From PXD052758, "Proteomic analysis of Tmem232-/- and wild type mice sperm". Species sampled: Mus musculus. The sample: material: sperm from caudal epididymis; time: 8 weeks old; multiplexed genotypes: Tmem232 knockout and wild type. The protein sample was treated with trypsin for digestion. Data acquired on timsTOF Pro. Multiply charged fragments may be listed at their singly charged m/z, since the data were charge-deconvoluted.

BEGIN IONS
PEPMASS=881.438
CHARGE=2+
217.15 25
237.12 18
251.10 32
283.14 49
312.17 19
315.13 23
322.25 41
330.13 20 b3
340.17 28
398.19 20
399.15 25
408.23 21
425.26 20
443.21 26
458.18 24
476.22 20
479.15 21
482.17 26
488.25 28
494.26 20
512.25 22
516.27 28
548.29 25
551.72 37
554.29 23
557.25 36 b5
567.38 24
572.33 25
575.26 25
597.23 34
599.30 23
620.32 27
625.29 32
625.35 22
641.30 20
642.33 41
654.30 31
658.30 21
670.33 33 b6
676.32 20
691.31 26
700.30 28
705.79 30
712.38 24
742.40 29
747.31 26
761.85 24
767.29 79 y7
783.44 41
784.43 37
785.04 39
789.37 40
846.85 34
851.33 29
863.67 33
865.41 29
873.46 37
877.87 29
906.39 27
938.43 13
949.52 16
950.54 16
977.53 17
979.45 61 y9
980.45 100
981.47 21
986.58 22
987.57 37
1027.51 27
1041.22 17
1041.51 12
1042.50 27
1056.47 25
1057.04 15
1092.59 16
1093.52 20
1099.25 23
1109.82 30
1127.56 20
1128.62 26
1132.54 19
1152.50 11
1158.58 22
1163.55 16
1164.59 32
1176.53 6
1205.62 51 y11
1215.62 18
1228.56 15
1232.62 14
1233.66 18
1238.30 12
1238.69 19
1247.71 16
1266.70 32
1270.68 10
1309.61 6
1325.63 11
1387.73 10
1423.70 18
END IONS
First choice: AEENLLLVLGSDMSDR
Estimated confidence: 90%
Modifications: none; Formula: C73H124N20O28S; Calculated mass: 1760.8615 Da; Share of listed intensity explained: 11%; Backbone bonds with an ion: 5 of 15; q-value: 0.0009; Source protein: Conserved oligomeric Golgi complex subunit 4 (Cog4, Q8R1U1); Protein's organism: Mus musculus; Neutral mass: 1760.861 Da; Stretches of unproven order: A1-E3, N4-L5, V8-L9, G10-R16